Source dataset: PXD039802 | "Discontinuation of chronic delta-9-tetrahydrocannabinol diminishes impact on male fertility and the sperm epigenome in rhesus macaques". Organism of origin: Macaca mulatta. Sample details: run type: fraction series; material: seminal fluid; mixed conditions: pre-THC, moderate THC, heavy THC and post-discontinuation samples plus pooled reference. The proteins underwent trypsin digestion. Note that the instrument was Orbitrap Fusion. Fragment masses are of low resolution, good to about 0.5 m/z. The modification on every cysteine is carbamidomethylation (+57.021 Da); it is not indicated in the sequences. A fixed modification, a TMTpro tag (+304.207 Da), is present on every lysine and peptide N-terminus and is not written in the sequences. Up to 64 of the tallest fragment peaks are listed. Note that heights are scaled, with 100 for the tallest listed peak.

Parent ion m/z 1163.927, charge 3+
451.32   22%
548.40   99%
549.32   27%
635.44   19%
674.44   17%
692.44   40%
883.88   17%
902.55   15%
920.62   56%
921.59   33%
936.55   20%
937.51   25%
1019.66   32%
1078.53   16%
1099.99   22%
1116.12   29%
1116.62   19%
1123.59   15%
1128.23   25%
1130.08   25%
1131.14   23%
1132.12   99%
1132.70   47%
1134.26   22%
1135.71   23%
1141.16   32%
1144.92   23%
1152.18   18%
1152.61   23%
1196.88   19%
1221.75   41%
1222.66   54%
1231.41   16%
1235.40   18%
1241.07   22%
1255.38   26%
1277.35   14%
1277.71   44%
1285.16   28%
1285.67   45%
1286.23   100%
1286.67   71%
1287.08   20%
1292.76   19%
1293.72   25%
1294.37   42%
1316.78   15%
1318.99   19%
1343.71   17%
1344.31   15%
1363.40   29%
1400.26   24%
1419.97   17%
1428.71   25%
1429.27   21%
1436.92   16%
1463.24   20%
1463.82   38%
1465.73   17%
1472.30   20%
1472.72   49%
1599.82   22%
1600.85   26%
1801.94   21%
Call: QGNFNAWVAGSYSNDQWLQVDLGSPK
Posterior probability: 90%
Modified residues: only the fixed ones
Formula: C145[13C]14H235N37[15N]4O47
Cleavages seen: 10 of 25
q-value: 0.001
From protein: Lactadherin isoform a (MFGE8, G7MYS0)
Taxon: Macaca mulatta
Observed mass: 3488.759 Da
Order taken from the database: Q1-A6, W7-V8, G10-Y12, S13-Q19, D21-L22
Explained peaks: 451.32 y1 +K | 548.40 y2 +P | 635.44 y3 +S | 692.44 y4 +G | 920.62 y6 +DL | 1019.66 y7 +V | 1099.99 y17²⁺ | 1277.71 y20²⁺ +WVA | 936.55 b6 | 1221.75 b8 +WV | 1292.76 b9 +A | 1599.82 b12 +GSY | 1285.67 b20²⁺ | 674.44 y4-H2O | 902.55 y13²⁺ or y6-H2O | 549.32 y2+i | 921.59 y6+i | 1600.85 b12+i